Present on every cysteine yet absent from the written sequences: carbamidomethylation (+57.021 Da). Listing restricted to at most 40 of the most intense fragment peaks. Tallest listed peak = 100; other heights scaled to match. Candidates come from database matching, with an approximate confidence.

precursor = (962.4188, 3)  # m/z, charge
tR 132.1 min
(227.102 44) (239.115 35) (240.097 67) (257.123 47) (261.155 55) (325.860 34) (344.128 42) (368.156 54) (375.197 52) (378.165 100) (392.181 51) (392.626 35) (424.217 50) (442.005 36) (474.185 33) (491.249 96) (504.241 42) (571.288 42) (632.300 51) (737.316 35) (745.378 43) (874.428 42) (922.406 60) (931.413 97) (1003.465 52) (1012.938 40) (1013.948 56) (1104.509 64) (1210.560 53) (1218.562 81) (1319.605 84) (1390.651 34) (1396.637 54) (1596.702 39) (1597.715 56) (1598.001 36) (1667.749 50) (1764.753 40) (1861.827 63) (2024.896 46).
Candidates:
  QQQSNSSTPEMAAEWHMLEEFYNK - 90%
PTMs: none | Error: -3.0 ppm | Backbone bonds with an ion: 9 of 23 | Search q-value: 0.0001 | Neutral mass: 2884.235 Da | Order taken from the database: Q3-T8, P9-M11, A13-E14, H16-E20, N23-K24
Matched peaks: 240.097 = b_2-NH3 | 1597.715 = y_12 isotope | 261.155 = y_2 | 368.156 = b_3-NH3 | 1396.637 = y_10 | 1210.560 = y_9 | 424.217 = y_3 | 1667.749 = y_13 | 257.123 = b_2 | 2024.896 = y_16 | 571.288 = y_4 | 1012.938 = y_16++ | 1596.702 = y_12 | 239.115 = b_2-H2O

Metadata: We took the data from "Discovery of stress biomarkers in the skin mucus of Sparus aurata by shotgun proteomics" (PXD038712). The specimen is from Sparus aurata. Recorded for this sample: material: skin mucus; treatment: hypoxia. The enzyme used for digestion was trypsin. MS instrument: Q Exactive.